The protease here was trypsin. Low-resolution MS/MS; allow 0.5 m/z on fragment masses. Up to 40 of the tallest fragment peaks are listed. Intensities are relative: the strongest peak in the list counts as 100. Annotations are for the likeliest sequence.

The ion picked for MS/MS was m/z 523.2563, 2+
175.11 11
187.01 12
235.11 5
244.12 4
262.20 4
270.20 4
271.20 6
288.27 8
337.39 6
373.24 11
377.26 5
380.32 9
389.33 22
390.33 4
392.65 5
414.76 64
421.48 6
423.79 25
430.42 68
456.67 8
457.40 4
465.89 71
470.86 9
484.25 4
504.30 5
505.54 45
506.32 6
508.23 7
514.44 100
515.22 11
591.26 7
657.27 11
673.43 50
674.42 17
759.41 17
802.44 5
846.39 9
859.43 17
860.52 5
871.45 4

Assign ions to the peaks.
175.11 -> y1, 288.27 -> y2, 389.33 -> y3, 673.43 -> y5, 337.39 -> y5(2+), 802.44 -> y6, 859.43 -> y7, 430.42 -> y7(2+), 465.89 -> y8(2+), 187.01 -> b2, 244.12 -> b3, 373.24 -> b4, 657.27 -> b6, 871.45 -> b8, 270.20 -> y2-H2O, 271.20 -> y2-NH3, 508.23 -> y4-H2O, 514.44 -> prec-H2O(2+), 390.33 -> y3 isotope, 674.42 -> y5 isotope, 860.52 -> y7 isotope

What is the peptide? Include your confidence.
DAGEFHTLR, very strong

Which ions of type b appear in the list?
b2, b3, b4, b6 and b8.